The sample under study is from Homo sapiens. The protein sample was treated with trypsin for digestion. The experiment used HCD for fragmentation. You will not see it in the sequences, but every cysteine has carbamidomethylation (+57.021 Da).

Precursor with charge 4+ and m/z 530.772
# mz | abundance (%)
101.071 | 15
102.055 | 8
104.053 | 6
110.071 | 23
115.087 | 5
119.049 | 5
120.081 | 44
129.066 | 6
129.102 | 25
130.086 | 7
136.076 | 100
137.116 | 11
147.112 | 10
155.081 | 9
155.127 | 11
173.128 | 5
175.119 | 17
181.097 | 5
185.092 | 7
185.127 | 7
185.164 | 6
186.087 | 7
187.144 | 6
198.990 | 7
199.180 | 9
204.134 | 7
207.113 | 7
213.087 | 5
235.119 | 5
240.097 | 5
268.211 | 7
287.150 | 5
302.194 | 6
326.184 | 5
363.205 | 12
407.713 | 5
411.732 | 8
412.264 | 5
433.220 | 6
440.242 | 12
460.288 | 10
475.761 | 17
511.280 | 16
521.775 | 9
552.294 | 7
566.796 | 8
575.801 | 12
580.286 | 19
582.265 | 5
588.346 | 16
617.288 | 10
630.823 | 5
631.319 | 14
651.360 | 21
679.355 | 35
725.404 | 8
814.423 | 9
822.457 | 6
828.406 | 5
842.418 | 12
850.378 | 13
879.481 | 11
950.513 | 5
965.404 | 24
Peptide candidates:
#1 FREFVYQEAAGPHQTLAR | 0.99
Modified residues: none | Molecular formula: C96H142N28O27 | Calculated monoisotopic mass: 2119.0599 Da | Backbone bonds with an ion: 13 of 17 | From protein: Zinc finger and SCAN domain-containing protein 18 (ZSCAN18, Q8TBC5) | Location: 52-69 | Organism: Homo sapiens | Precursor neutral mass: 2119.059 Da
Peak assignments:
ion	m/z
imm(Q)	101.071
imm(E)	102.055
imm(H)	110.071
imm(F)	120.081
AG internal	129.066
imm(Y)	136.076
GP internal	155.081
y1	175.119
LA internal	185.127
PH internal	235.119
b2-NH3	287.150
y6++	363.205
y7++	411.732
b3	433.220
y8++	440.242
y4	460.288
y9++	475.761
y10++	511.280
a4	552.294
y11-H2O++	566.796
y11++	575.801
b4	580.286
y5	588.346
y12-H2O++	630.823
y12-NH3++	631.319
a5	651.360
b5	679.355
y6	725.404
a6	814.423
y7	822.457
b6	842.418
y8	879.481
y9	950.513